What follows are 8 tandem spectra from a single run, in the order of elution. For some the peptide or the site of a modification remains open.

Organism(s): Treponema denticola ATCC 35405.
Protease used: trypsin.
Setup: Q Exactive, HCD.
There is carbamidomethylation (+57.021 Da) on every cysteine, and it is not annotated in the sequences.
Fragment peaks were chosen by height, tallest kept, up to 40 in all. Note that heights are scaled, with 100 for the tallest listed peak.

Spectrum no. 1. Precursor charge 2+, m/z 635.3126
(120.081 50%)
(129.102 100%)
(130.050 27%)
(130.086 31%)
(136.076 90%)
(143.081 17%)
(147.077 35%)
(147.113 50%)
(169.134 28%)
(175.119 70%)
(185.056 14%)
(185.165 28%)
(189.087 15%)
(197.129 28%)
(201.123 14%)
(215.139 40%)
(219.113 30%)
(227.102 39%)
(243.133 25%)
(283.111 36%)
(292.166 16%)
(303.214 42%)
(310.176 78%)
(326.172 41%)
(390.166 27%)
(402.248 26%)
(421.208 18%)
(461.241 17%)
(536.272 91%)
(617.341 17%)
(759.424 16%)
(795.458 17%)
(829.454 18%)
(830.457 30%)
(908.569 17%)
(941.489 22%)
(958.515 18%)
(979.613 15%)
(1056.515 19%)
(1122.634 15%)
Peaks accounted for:
y1 +R 175.119
y3 +IN 402.248
y7 829.454
a2 283.111
Imm-Y 136.076
y7 13C 830.457
Peptide candidates:
1. M[Oxidation]YQALQDINR picked at isotope +2 (confidence 25%)
2. another sequence or form (confidence 75%)

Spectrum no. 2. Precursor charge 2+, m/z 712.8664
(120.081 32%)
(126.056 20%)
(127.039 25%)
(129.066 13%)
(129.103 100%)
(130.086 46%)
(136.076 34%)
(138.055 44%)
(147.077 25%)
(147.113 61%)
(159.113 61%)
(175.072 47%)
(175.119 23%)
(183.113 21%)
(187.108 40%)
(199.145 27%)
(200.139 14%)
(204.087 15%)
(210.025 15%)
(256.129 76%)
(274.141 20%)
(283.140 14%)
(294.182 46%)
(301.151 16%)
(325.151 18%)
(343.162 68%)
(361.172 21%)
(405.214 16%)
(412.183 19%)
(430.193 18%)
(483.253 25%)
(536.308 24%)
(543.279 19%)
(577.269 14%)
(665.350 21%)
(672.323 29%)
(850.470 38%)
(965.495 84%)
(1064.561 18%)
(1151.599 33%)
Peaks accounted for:
y1 +K 147.113
y2 +F 294.182
y4 +LE 536.308
y5 +E 665.350
y7 +GK 850.470
y8 +N[Deamidated] 965.495
y8 2+ 483.253
y9 +V 1064.561
y10 +S 1151.599
b2 +SS 175.072
b3 +V 274.141
b4 +S 361.172
y1-H2O 129.103
y1-NH3 130.086
y3-H2O 405.214
b3-H2O 256.129
b4-H2O 343.162
a2 147.077
int. SV-CO 159.113
int. SV 187.108
int. N[Deamidated]GK 301.151
int. N[Deamidated]GKE 430.193
Imm-F 120.081
Peptide candidates:
1. SSVSVN[Deamidated]GKELEFK (confidence 99%)
Formula: C62H101N15O23; Protein: Dihydrolipoyl dehydrogenase (lpdA, Q73M80); Organism: Treponema denticola

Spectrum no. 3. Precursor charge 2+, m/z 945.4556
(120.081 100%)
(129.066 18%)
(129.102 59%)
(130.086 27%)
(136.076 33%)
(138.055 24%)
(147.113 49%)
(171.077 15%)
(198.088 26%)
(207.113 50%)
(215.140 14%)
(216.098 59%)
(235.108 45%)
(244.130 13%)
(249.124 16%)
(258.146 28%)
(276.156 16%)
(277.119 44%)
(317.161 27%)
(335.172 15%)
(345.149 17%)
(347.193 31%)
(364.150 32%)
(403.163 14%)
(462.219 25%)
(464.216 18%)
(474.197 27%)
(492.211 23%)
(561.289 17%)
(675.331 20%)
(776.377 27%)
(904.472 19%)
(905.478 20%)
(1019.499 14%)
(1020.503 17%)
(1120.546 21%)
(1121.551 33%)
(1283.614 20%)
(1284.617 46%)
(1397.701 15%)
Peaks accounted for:
y1 +K 147.113
y2 +E 276.156
y3 +A 347.193
y4 +D 462.219
y5 +V 561.289
y6 +N 675.331
y7 +T 776.377
y8 +K 904.472
y9 +D 1019.499
y10 +T 1120.546
y11 +Y 1283.614
b2 +GA 129.066
b3 +S 216.098
b5 +FE 492.211
y1-H2O 129.102
y1-NH3 130.086
y2-H2O 258.146
b3-H2O 198.088
b5-H2O 474.197
a5 464.216
int. SF-CO 207.113
int. SF 235.108
int. DK 244.130
int. FE-CO 249.124
int. FE 277.119
int. SFE 364.150
Imm-F 120.081
Imm-Y 136.076
y8 13C 905.478
y9 13C 1020.503
y10 13C 1121.551
y11 13C 1284.617
Peptide candidates:
1. GASFEIYTDKTNVDAEK picked at isotope +2 (confidence 99%)
Formula: C82H126N20O31; Protein: Uncharacterized protein (TDE_0022, Q73RR3); Organism: Treponema denticola

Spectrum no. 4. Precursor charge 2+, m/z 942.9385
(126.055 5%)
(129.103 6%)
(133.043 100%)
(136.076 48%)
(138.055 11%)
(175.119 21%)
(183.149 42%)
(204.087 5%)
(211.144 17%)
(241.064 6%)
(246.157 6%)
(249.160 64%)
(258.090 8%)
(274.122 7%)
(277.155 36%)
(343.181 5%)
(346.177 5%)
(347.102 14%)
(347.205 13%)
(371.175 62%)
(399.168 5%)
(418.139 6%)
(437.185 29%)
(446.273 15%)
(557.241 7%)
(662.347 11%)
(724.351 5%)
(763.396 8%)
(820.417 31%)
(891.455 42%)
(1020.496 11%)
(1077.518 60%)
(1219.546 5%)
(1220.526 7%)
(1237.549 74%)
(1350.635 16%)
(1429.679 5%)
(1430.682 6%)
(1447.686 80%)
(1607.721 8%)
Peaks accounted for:
y1 +R 175.119
y2 +A 246.157
y3 +T 347.205
y4 +V 446.273
y6 +SE 662.347
y7 +T 763.396
y8 +G 820.417
y9 +A 891.455
y10 +E 1020.496
y11 +G 1077.518
y12 +C 1237.549
y13 +I 1350.635
y14 +P 1447.686
y14 2+ 724.351
y15 +C 1607.721
b2 +YL 277.155
b3 +C 437.185
y12-H2O 1219.546
y12-NH3 1220.526
y14-H2O 1429.679
a2 249.160
int. PI-CO 183.149
int. PI 211.144
int. CP 258.090
int. LC 274.122
int. CGE 347.102
int. LCP 371.175
int. CGEA 418.139
int. PICGE 557.241
Imm-C(cam) 133.043
Imm-Y 136.076
y14-H2O 13C 1430.682
Peptide candidates:
1. YLCPICGEAGTSEVTAR picked at isotope +1 (confidence 99%)
Formula: C78H126N22O28S2; Protein: Cytidylyltransferase domain protein (TDE_1917, Q73LE8); Organism: Treponema denticola

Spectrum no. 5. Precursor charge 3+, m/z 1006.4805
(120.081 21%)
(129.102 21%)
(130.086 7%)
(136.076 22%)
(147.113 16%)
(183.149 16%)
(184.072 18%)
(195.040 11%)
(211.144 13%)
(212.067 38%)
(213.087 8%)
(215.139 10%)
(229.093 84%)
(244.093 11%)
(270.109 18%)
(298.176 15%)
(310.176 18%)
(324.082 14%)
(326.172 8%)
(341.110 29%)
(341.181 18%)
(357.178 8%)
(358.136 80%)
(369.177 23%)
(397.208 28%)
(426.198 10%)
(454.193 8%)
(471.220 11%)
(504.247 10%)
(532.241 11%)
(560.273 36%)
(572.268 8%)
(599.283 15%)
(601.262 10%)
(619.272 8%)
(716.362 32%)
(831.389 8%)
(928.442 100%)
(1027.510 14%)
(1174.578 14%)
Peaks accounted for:
y1 +K 147.113
y2 +Y 310.176
y3 +S 397.208
y4 +Y 560.273
y6 +GV 716.362
y7 +D 831.389
y8 +P 928.442
y9 +V 1027.510
y10 +F 1174.578
b2 +NN 229.093
b3 +E 358.136
b4 +L 471.220
b5 +T 572.268
y1-H2O 129.102
y1-NH3 130.086
b2-NH3 212.067
b3-NH3 341.110
b4-NH3 454.193
int. PL-CO 183.149
int. PL 211.144
int. PD 213.087
int. LT 215.139
int. NE 244.093
int. PDG 270.109
int. PLS 298.176
int. NEL 357.178
int. VPDG 369.177
int. PDGVY 532.241
int. PLSWD 599.283
int. PDGVYS 619.272
Imm-F 120.081
Imm-Y 136.076
Peptide candidates:
1. NNELTPLSWDGKDDSGIFVPDGVYSYK picked at isotope +1 (confidence 99%)
Formula: C136H198N32O46; Protein: OmpA family protein (TDE_2028, Q73L37); Organism: Treponema denticola

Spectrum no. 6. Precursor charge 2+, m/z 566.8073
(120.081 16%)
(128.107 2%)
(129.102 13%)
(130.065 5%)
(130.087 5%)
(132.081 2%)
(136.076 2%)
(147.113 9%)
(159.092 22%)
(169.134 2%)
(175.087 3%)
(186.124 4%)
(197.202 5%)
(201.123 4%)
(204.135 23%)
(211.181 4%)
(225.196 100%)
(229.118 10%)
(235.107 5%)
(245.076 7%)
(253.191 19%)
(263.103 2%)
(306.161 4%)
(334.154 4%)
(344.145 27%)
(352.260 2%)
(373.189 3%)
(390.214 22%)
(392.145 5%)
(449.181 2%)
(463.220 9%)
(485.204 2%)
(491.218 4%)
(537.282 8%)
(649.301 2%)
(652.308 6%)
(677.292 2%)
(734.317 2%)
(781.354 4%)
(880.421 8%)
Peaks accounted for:
y1 +K 147.113
y2 +G 204.135
y3 +W 390.214
y4 +F 537.282
y5 +D 652.308
y6 +E 781.354
y7 +V 880.421
b2 +[Delta:H(2)C(2)]-LI 253.191
b3 +V 352.260
y1-H2O 129.102
y1-NH3 130.087
y2-H2O 186.124
y3-NH3 373.189
a2 225.196
int. VE-CO 201.123
int. VE 229.118
int. DF-CO 235.107
int. ED 245.076
int. DF 263.103
int. FW-CO 306.161
int. FW 334.154
int. VED 344.145
int. EDF 392.145
int. DFW 449.181
int. VEDF 491.218
Imm-F 120.081
Imm-W 159.092
Peptide candidates:
1. [Delta:H(2)C(2)]-LIVEDFWGK (confidence 85%)
2. another sequence or form (confidence 15%)
Protein: Flagellar filament outer layer protein FlaA, putative (TDE_1409, Q73MU8); Organism: Treponema denticola

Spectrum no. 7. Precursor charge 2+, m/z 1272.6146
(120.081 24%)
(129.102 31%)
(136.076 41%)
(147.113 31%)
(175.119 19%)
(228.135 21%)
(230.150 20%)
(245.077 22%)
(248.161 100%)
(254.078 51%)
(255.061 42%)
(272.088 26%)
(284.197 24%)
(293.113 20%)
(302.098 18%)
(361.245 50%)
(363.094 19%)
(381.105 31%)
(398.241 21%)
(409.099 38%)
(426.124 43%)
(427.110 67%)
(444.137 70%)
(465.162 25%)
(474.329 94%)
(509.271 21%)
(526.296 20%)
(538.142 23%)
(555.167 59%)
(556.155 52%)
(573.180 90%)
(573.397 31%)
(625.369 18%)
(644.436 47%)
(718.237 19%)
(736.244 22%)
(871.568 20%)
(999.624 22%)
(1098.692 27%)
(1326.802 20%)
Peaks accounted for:
y1 +K 147.113
y2 +T 248.161
y3 +I 361.245
y4 +L 474.329
y5 +V 573.397
y6 +A 644.436
y8 +NI 871.568
y9 +Q 999.624
y10 +V 1098.692
y12 +EV 1326.802
b2 +[Acetyl]-DN 272.088
b4 +GD 444.137
b5 +E 573.180
b6 +Y 736.244
y1-H2O 129.102
y2-H2O 230.150
b2-H2O 254.078
b2-NH3 255.061
b4-H2O 426.124
b4-NH3 427.110
b5-H2O 555.167
b5-NH3 556.155
b6-H2O 718.237
int. VQ 228.135
int. DE 245.077
int. IAV 284.197
int. EY 293.113
int. GDE 302.098
int. NIAV 398.241
int. GDEY 465.162
Imm-F 120.081
Imm-Y 136.076
Peptide candidates:
1. [Acetyl]-DNGDEYFDGYEVVQNIAVLITK (confidence 60%)
2. another sequence or form (confidence 40%)

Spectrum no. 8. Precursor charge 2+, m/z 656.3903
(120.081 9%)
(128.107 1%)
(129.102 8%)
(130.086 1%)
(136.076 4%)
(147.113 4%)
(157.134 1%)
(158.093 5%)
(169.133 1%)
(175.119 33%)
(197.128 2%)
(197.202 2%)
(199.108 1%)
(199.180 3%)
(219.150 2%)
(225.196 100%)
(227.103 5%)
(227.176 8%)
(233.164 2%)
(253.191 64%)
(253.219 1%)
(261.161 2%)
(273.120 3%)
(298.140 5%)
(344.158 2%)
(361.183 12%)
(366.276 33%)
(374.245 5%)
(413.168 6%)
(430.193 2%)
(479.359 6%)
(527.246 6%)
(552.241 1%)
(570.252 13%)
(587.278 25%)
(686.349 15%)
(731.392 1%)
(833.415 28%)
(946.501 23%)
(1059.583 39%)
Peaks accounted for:
y1 +R 175.119
y3 +AD 361.183
y5 +PE 587.278
y6 +V 686.349
y7 +F 833.415
y8 +L 946.501
y9 +L 1059.583
b2 +[Delta:H(2)C(2)]-LI 253.191
b3 +L 366.276
b4 +L 479.359
y1-NH3 158.093
y2-NH3 273.120
y3-NH3 344.158
y5-NH3 570.252
a2 225.196
int. VP-CO 169.133
int. VP 197.128
int. PE-CO 199.108
int. IL-CO 199.180
int. PE 227.103
int. IL 227.176
int. LF-CO 233.164
int. LF 261.161
int. PEA 298.140
int. LLF 374.245
int. PEAD 413.168
Imm-F 120.081
Peptide candidates:
1. [Delta:H(2)C(2)]-LILLFVPEADR (confidence 80%)
2. another sequence or form (confidence 20%)